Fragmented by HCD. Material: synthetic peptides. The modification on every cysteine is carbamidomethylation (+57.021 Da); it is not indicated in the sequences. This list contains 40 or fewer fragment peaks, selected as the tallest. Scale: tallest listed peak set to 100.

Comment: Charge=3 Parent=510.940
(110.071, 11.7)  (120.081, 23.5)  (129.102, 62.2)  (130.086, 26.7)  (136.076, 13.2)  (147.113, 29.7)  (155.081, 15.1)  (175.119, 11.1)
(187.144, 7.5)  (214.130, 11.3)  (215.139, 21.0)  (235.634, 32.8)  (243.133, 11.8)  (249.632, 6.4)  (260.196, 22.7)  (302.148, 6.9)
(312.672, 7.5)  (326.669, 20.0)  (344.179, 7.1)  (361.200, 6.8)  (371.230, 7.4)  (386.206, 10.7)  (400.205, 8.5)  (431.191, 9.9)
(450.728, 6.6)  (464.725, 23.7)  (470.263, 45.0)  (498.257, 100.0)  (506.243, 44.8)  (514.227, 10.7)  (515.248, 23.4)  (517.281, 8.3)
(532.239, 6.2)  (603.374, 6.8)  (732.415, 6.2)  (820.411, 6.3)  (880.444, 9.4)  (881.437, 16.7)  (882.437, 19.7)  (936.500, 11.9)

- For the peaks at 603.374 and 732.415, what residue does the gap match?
  The spacing of 129.041 matches glutamate (E), whose residue mass is 129.043.

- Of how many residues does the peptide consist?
  Residues: 13.

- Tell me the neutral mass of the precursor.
  It is 1529.798 Da, since (m/z − 1.00728) × 3 gives that value.

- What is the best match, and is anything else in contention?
  - GRFHPGFETLELK, 99%

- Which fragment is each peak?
    110.071 immonium H
  120.081 immonium F
  129.102 y1-H2O+
  130.086 y1-NH3+
  147.113 y1+
  155.081 internal PG
  187.144 internal TL-CO
  214.130 b2+
  215.139 internal TL
  243.133 internal LE
  249.632 b4++
  260.196 y2+
  302.148 internal PGF
  326.669 b6++
  344.179 internal ETL
  361.200 b3+
  371.230 y3-H2O+
  400.205 b7++
  431.191 internal PGFE
  464.725 b8++
  470.263 a4+
  498.257 b4+
  506.243 b9-H2O++
  515.248 b9++
  517.281 y9++
  532.239 internal PGFET
  603.374 y5+
  732.415 y6+
  936.500 y8+

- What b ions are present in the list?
  b2, b3, b4, b6, b7, b8 and b9.

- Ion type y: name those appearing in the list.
  y1, y2, y5, y6, y8 and y9.

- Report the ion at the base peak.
  The ion b4+ accounts for m/z 498.257: the first 4 residues (GRFH), charge 1+.